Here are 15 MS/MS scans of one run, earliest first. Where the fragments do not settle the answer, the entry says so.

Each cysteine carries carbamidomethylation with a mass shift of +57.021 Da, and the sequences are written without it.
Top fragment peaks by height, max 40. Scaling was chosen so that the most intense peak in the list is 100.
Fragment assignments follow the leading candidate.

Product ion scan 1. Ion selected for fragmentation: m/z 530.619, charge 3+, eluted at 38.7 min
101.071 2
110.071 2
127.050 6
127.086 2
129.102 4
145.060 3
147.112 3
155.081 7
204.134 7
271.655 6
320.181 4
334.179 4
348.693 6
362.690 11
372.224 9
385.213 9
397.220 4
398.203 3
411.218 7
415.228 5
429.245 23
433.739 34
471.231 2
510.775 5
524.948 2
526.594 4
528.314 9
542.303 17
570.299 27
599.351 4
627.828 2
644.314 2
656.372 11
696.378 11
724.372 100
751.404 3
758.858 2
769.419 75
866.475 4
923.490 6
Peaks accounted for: b8 = 724.372, y9 = 769.419, y10(2+) = 433.739, b6 = 570.299, y5 = 429.245, a6 = 542.303, a8 = 696.378, y8 = 656.372, b8(2+) = 362.690, y9(2+) = 385.213, y6 = 528.314, y4 = 372.224, b9(2+) = 411.218, int(PG) = 155.081, y2 = 204.134, y11 = 923.490, y12(2+) = 510.775, y1-H2O = 129.102, y7 = 599.351, y10 = 866.475, b7(2+) = 334.179, int(P(ox)GAVG) = 398.203, y1 = 147.112, int(PG-CO) = 127.086, b5 = 471.231, a2 = 101.071
Best candidate: AGERGVPGPP(ox)GAVGPAGK (90%)
Protein's organism: Homo sapiens

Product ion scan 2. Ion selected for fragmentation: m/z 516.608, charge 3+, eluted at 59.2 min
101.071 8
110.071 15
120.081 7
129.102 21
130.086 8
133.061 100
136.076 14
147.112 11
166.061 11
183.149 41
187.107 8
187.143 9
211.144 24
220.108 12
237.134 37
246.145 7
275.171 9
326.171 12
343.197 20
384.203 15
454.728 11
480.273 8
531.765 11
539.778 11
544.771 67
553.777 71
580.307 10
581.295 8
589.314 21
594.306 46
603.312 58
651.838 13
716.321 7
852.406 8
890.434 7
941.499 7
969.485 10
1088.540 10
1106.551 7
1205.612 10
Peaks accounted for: y1 = 133.061, b10(2+) = 553.777, b10-H2O(2+) = 544.771, b11(2+) = 603.312, b11-H2O(2+) = 594.306, int(PI-CO) = 183.149, b2 = 237.134, int(PI) = 211.144, y3 = 343.197, b3 = 384.203, imm(H) = 110.071, b12(2+) = 651.838, y3-NH3 = 326.171, b8(2+) = 454.728, b10-H2O = 1088.540, b11 = 1205.612, y2 = 246.145, b10 = 1106.551, imm(F) = 120.081, b8-H2O = 890.434
Best candidate: VHFHRSGSPTVPIN (99%)
Protein's organism: Homo sapiens

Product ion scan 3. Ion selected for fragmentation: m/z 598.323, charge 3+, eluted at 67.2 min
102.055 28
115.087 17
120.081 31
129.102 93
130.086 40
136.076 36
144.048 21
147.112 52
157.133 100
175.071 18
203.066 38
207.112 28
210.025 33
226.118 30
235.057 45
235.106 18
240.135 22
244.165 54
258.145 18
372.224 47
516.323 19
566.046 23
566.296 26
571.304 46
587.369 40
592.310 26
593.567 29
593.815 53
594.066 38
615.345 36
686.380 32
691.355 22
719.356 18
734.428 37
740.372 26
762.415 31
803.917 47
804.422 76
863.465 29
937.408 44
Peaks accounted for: a2 = 157.133, y1-H2O = 129.102, y13(2+) M+1 = 804.422, y1 = 147.112, y13(2+) = 803.917, y3 = 372.224, y1-NH3 = 130.086, imm(Y) = 136.076, y6 = 686.380, imm(E) = 102.055, y2-NH3 = 258.145
Best candidate: AIKERACYLSINPQK isolated at M+2 (80%)

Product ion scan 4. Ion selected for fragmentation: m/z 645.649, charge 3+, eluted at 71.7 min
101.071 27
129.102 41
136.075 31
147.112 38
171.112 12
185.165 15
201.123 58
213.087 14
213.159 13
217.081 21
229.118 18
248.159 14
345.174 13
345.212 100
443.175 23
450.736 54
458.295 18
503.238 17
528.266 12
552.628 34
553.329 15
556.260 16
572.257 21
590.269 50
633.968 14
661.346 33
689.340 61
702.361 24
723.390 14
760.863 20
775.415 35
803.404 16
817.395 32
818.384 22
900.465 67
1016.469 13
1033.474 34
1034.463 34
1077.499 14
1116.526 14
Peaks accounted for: y3 = 345.212, y8 = 900.465, b6 = 689.340, y8(2+) = 450.736, b5 = 590.269, y1-H2O = 129.102, y1 = 147.112, b9 = 1033.474, a6 = 661.346, b7 = 817.395, imm(Q) = 101.071, y6 = 702.361, int(PTDE) = 443.175, b5-H2O = 572.257, int(TD) = 217.081, y4 = 458.295, b4 = 503.238, y7 = 803.404, int(PTDEI) = 556.260, int(DP) = 213.087, y10 = 1116.526, y2 = 248.159, b6(2+) = 345.174
Best candidate: SRCVSVQTDPTDEIPTK isolated at M+2 (99%)
Protein's organism: Homo sapiens

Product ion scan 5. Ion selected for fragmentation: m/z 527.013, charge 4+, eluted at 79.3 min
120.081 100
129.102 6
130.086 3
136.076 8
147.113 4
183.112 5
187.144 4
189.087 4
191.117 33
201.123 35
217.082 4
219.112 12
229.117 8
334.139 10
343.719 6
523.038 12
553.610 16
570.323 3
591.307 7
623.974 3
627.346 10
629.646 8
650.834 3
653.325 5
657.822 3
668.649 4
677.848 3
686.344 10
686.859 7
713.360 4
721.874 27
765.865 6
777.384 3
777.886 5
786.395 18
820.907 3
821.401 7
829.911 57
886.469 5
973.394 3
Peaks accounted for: imm(F) = 120.081, y15(2+) = 829.911, y2-NH3 = 201.123, a2 = 191.117, y13(2+) = 721.874, y14(2+) = 786.395, y15(3+) = 553.610, b2 = 219.112, b3 = 334.139, int(DL) = 229.117, y17(3+) = 629.646, y16(3+) = 591.307, y15-NH3(2+) = 821.401, y1-H2O = 129.102, y6(2+) = 343.719, y18(3+) = 653.325, y14-NH3(2+) = 777.886, y1 = 147.113, y13-NH3(2+) = 713.360, int(SE) = 217.082, int(SE-CO) = 189.087, y1-NH3 = 130.086, y11(2+) = 650.834, y15-H2O(2+) = 820.907, y12-NH3(2+) = 677.848, y14-H2O(2+) = 777.384
Best candidate: FADLSEAAN(deam)RNNDALRQAK (35%); else FADLSEAANRN(deam)NDALRQAK (35%); else FADLSEAANRNN(deam)DALRQAK (30%)
Protein's organism: Homo sapiens

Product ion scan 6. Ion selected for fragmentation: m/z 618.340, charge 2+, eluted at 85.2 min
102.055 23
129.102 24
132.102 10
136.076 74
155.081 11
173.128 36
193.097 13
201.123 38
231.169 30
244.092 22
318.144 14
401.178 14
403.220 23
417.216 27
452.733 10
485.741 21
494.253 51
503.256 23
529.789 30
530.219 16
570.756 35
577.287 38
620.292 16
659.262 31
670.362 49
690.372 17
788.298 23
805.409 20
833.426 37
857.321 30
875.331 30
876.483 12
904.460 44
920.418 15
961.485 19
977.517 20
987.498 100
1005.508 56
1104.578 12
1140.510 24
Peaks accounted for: b10-H2O = 987.498, imm(Y) = 136.076, b10 = 1005.508, b10-H2O(2+) = 494.253, b7 = 670.362, b9 = 904.460, int(TV) = 201.123, b8 = 833.426, int(TV-CO) = 173.128, y2 = 231.169, b8(2+) = 417.216, b10(2+) = 503.256, a10 = 977.517, b11 = 1104.578, b9(2+) = 452.733, y1 = 132.102
Best candidate: LARASGNYATVI (85%)
Protein's organism: Homo sapiens

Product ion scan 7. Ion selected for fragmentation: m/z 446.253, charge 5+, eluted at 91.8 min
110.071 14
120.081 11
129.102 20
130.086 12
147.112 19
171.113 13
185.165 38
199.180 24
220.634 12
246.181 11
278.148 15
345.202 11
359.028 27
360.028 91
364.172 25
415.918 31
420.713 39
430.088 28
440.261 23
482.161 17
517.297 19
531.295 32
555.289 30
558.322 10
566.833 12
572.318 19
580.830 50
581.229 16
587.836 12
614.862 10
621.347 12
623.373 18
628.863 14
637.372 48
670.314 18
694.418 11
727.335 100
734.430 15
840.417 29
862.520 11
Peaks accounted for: y7 = 727.335, b10(2+) = 580.830, b11(2+) = 637.372, y8(2+) = 420.713, a2 = 185.165, y5 = 555.289, y8 = 840.417, y7(2+) = 364.172, y4 = 440.261, y1-H2O = 129.102, y1 = 147.112, b10-NH3(2+) = 572.318, y6 = 670.314, b6 = 734.430, y5(2+) = 278.148, imm(H) = 110.071, b11-NH3(2+) = 628.863, int(LG) = 171.113, b5 = 621.347, y4(2+) = 220.634, y1-NH3 = 130.086, b7 = 862.520, y2 = 246.181
Best candidate: IVHRDIKPSNLLLGDDGHVK isolated at M+1 (99%)
Protein's organism: Homo sapiens

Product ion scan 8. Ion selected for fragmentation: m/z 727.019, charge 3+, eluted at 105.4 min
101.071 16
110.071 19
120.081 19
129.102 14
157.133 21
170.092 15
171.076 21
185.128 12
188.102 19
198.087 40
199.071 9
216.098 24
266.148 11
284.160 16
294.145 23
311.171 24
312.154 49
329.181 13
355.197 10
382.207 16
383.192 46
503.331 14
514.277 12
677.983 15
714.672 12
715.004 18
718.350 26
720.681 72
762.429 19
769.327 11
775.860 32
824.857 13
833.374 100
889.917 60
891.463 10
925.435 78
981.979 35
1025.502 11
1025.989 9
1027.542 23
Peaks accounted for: y13(2+) = 833.374, y15(2+) = 925.435, precursor-H2O(3+) = 720.681, y14(2+) = 889.917, b3-NH3 = 312.154, b4-NH3 = 383.192, b2-H2O = 198.087, y16(2+) = 981.979, y12(2+) = 775.860, y11(2+) = 718.350, b3-H2O = 311.171, b2 = 216.098, y8 = 1027.542, int(IA-CO) = 157.133, y6 = 762.429, imm(H) = 110.071, a2 = 188.102, imm(F) = 120.081, a1 = 101.071, b4-H2O = 382.207, y4 = 503.331, y1-H2O = 129.102, b3 = 329.181, y13-NH3(2+) = 824.857, y8(2+) = 514.277, int(IA) = 185.128, y17(2+) = 1025.502, b2-NH3 = 199.071
Best candidate: QSIAIDDCTFHQCVRLSK isolated at M+1 (99%)
Protein's organism: Homo sapiens

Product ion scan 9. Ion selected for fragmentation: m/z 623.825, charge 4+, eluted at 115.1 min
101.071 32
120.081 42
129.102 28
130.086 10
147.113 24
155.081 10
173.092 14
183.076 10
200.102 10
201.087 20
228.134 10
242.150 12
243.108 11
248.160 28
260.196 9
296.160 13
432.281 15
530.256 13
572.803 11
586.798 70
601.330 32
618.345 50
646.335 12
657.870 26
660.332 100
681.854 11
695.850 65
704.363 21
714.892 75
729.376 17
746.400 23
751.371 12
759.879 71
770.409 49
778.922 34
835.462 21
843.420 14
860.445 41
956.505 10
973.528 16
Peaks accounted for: b12(2+) = 660.332, b14(2+) = 759.879, b11(2+) = 586.798, b13(2+) = 695.850, y6 = 618.345, imm(F) = 120.081, y8 = 860.445, imm(Q) = 101.071, y1-H2O = 129.102, y2 = 248.160, y1 = 147.113, y7 = 746.400, int(EA) = 201.087, y7-NH3 = 729.376, y9 = 973.528, y4 = 432.281, y8-NH3 = 843.420, int(EA-CO) = 173.092, b10(2+) = 530.256, int(QL) = 242.150, b14-NH3(2+) = 751.371, int(NQ) = 243.108, int(EA-H2O) = 183.076, int(LN) = 228.134, int(AQ) = 200.102, y1-NH3 = 130.086, y9-NH3 = 956.505
Best candidate: KEESSPSRSALFAQLNQGEAITK isolated at M+1 (99%)
Protein's organism: Homo sapiens

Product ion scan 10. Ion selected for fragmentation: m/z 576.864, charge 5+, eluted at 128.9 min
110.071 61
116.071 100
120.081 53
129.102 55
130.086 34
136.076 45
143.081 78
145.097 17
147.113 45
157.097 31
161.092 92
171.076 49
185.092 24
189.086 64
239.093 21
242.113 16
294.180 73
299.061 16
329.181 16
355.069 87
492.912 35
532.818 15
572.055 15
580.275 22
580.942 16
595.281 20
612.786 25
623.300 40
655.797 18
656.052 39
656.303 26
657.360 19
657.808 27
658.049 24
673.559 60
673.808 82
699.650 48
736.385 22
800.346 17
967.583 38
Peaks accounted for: a2 = 161.092, y2 = 294.180, b2 = 189.086, imm(H) = 110.071, y1-H2O = 129.102, imm(F) = 120.081, b2-H2O = 171.076, y18(3+) = 699.650, y1 = 147.113, y5 = 623.300, y12(3+) = 492.912, y1-NH3 = 130.086, y6 = 736.385, y14(3+) = 580.275, y10-NH3(2+) = 595.281, b3-H2O = 242.113
Best candidate: STAGDTHLGGEDFDNRM(ox)VSHLAEEFK isolated at M+1 (90%)
Protein's organism: Homo sapiens

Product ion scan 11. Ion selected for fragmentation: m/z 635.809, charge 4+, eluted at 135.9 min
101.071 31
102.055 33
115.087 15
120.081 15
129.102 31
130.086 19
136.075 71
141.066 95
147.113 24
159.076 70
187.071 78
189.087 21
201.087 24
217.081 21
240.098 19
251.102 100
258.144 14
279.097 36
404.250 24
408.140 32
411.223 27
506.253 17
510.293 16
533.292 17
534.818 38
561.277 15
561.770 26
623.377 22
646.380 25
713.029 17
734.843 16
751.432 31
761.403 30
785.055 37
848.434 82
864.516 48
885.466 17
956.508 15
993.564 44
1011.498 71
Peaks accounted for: int(YS) = 251.102, y7 = 848.434, b2 = 187.071, imm(Y) = 136.075, y8 = 1011.498, a2 = 159.076, y20(3+) = 785.055, imm(E) = 102.055, y1-H2O = 129.102, imm(Q) = 101.071, y6 = 761.403, y9-NH3(2+) = 561.770, y5 = 646.380, y3 = 404.250, int(AE) = 201.087, y1 = 147.113, int(SE) = 217.081, int(SE-CO) = 189.087, y1-NH3 = 130.086, y18(3+) = 713.029, y4 = 533.292, y8(2+) = 506.253, y12(2+) = 734.843, y9-H2O(2+) = 561.277, y2-H2O = 258.144
Best candidate: ADSEQLARSIAEEQYSDLEKEK isolated at M+1 (90%)
Protein's organism: Homo sapiens

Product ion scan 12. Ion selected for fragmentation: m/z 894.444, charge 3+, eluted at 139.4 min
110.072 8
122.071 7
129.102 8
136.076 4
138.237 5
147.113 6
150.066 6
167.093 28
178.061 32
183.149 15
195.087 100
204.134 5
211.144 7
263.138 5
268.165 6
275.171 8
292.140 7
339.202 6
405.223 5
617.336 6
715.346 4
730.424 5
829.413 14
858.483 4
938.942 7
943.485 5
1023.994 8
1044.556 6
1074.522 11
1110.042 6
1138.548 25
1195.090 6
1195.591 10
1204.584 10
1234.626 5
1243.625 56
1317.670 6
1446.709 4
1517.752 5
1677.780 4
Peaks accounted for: b2 = 195.087, y23(2+) = 1243.625, a2 = 167.093, y21(2+) = 1138.548, int(PL-CO) = 183.149, y23(3+) = 829.413, y19(2+) = 1074.522, y22(2+) M+1 = 1195.591, y10 = 1204.584, y1-H2O = 129.102, y18(2+) = 1023.994, imm(H) = 110.072, y3 = 275.171, b3 = 292.140, y16(2+) = 938.942, int(PL) = 211.144, y9 = 1044.556, y11 = 1317.670, int(PLG) = 268.165, int(PLGA) = 339.202, y22(2+) = 1195.090, y20(2+) = 1110.042, y6 = 617.336, y1 = 147.113, b4 = 405.223, y13 = 1517.752, y7 = 730.424, y2 = 204.134, y8 = 858.483, y12-NH3(2+) = 715.346, y12 = 1446.709, y14 = 1677.780
Best candidate: GHPLGATGLAQCAELCWQLRGEAGK isolated at M+1 (99%)
Protein's organism: Homo sapiens

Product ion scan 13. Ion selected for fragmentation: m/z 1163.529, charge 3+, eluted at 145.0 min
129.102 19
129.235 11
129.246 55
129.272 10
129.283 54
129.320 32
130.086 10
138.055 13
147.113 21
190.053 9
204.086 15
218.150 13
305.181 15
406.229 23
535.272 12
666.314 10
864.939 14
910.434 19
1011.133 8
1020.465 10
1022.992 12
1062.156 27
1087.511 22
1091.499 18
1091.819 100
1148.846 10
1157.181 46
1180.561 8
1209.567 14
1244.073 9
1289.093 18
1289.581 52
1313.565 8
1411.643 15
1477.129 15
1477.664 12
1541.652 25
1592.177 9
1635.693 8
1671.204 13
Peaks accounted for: precursor-NH3(3+) = 1157.181, y4 = 406.229, b20(2+) = 1087.511, y1 = 147.113, y1-H2O = 129.102, y8 = 910.434, y29(3+) = 1091.499, y3 = 305.181, y2 = 218.150, y5 = 535.272, b19(2+) = 1022.992, y1-NH3 = 130.086, y18(2+) = 1020.465, y6 = 666.314, b21(2+) = 1180.561, y11 = 1313.565
Best candidate: VDLESEREVSSSEGRALAEEWGCPFMETSAK isolated at M+2 (90%)
Protein's organism: Homo sapiens

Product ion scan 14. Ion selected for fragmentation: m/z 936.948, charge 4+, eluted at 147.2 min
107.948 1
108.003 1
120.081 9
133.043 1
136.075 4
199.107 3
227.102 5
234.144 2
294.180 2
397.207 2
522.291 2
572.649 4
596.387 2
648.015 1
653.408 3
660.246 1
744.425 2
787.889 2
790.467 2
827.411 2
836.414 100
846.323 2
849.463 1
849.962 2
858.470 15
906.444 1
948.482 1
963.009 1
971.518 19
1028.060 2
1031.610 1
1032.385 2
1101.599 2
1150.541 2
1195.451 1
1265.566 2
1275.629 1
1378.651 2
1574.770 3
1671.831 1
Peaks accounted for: y18(2+) = 971.518, y16(2+) = 858.470, imm(F) = 120.081, y16(3+) = 572.649, imm(Y) = 136.075, y6 = 653.408, b9 = 1032.385, y14(2+) = 744.425, y5 = 596.387, y7 = 790.467, y19(2+) = 1028.060, y20(2+) = 1101.599, y16-NH3(2+) = 849.962, b7 = 846.323, y18-NH3(2+) = 963.009, y9 = 1031.610, y18(3+) = 648.015, b6 = 660.246, imm(C(cam)) = 133.043, y16-H2O(2+) = 849.463, b10 = 1195.451
Best candidate: VDSDDQWGEYSCVFLPEPMGTANIQLHGPPRVK isolated at M+2 (90%)
Protein's organism: Homo sapiens

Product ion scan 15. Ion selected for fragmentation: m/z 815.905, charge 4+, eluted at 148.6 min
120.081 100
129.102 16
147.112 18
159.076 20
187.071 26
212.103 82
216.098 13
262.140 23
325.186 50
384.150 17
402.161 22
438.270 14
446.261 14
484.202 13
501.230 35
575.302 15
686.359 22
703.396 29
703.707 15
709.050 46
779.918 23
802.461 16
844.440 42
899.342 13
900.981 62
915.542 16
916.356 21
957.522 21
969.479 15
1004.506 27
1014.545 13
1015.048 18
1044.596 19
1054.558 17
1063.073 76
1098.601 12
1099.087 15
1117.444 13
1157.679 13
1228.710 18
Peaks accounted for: imm(F) = 120.081, int(PN) = 212.103, y19(2+) = 1063.073, y16(2+) = 900.981, int(PNI) = 325.186, y19(3+) = 709.050, y15(2+) = 844.440, b5 = 501.230, y6 = 703.396, b2 = 187.071, y14(2+) = 779.918, y2 = 262.140, b4 = 402.161, y17(2+) = 957.522, b10 = 916.356, a2 = 159.076, y9 = 1044.596, y1 = 147.112, y18(2+) M+1 = 1015.048, y11 = 1228.710, b4-H2O = 384.150, y19-NH3(2+) = 1054.558, y7 = 802.461, y8 = 915.542, y1-H2O = 129.102, y5 = 575.302, y4 = 446.261, int(PNIL) = 438.270, b5-NH3 = 484.202, int(TN) = 216.098, y10 = 1157.679, b10-NH3 = 899.342, y18(2+) = 1014.545, b12-NH3 = 1117.444, y20(2+) = 1098.601
Best candidate: DATNVGDEGGFAPNILENSEALELVKEAIDK isolated at M+2 (99%)
Protein's organism: Homo sapiens

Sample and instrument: Source species: Homo sapiens. The sample: material: brain; extract: sarkosyl-insoluble fraction; method: label-free LC-MS/MS, Q Exactive Plus. Digest: trypsin. Which fragmentation method? HCD.